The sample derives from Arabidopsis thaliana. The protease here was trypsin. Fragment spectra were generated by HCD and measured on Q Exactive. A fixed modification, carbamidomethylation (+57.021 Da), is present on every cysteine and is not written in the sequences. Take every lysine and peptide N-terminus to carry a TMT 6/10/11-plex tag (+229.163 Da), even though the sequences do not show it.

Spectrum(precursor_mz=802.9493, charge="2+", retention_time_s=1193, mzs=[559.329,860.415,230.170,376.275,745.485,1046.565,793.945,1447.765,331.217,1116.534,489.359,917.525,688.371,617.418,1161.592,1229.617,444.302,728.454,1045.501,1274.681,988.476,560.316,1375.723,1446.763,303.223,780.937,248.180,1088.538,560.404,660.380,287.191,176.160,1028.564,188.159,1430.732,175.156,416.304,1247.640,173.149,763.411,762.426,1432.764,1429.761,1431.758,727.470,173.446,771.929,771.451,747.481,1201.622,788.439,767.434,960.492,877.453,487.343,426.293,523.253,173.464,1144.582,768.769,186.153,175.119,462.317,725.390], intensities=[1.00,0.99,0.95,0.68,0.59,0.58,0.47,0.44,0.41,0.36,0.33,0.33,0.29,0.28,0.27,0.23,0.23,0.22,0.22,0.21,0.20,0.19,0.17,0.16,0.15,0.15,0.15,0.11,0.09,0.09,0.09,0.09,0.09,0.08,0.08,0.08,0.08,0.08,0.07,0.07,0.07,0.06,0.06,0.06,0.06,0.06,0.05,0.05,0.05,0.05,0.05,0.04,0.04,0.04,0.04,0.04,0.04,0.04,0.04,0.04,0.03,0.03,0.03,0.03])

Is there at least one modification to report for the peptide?
No, nothing to report.

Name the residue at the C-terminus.
Lysine, K.

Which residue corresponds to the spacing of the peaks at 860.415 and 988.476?
They sit 128.061 apart, and that matches glutamine (Q) (residue mass 128.059).

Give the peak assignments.
559.33 is b(3), 860.42 is b(6), 230.17 is tag ion, 376.28 is y(1), 1046.57 is y(8), 793.95 is precursor-H2O^2, 331.22 is b(1), 1116.53 is b(9), 489.36 is y(2), 917.53 is y(7), 688.37 is b(4), 617.42 is y(4), 1161.59 is y(9), 1229.62 is b(10), 444.30 is b(2), 728.45 is y(5)-NH3, 1045.50 is b(8), 1274.68 is y(10), 988.48 is b(7), 303.22 is a(1), 1088.54 is a(9), 660.38 is a(4), 1028.56 is y(8)-H2O, 416.30 is a(2), 1201.62 is a(10), 426.29 is b(2)-H2O

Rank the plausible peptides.
TLDEGDQGALK
P(correct): 99%

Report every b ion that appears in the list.
b1, b2, b3, b4, b6, b7, b8, b9 and b10.

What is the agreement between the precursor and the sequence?
With a calculated m/z of 802.9484, the error comes to +1.1 ppm.

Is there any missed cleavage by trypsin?
Missed cleavages: none.

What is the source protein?
Alpha-glucan water dikinase 1, chloroplastic (GWD1, Q9SAC6), residues 1146 to 1156; number of other genes with the same peptide: 3.